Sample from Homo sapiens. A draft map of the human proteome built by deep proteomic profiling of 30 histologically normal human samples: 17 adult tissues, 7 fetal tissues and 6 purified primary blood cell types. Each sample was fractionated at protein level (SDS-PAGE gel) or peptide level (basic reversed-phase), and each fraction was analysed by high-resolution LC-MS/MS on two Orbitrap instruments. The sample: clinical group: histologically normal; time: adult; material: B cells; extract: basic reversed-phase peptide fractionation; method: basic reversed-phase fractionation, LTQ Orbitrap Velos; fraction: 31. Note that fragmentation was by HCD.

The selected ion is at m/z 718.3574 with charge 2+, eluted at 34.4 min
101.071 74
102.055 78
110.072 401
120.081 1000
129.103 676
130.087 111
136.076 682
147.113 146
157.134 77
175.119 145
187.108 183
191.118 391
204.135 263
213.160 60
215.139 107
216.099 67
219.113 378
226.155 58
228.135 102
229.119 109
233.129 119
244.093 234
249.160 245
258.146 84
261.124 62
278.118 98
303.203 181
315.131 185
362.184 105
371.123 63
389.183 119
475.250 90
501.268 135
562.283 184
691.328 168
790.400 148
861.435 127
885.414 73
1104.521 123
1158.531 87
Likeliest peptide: FAINEAVESGDVGK
Confidence: 0.99
Molecular formula: C62H98N16O23; Explained intensity: 64%; Neutral mass: 1434.700 Da; Order taken from the database: F1-A2, N4-E5, G10-D11
What each peak is: 102.055 = imm. E, 120.081 = imm. F, 129.103 = y1-H2O, 130.087 = y1-NH3, 147.113 = y1, 187.108 = y2-NH3, 191.118 = a2, 204.135 = y2, 216.099 = internal NE-CO, 219.113 = b2, 228.135 = internal IN, 229.119 = internal VE, 244.093 = internal NE, 303.203 = y3, 315.131 = internal NEA, 475.250 = y5, 562.283 = y6, 691.328 = y7, 790.400 = y8, 861.435 = y9, 1104.521 = y11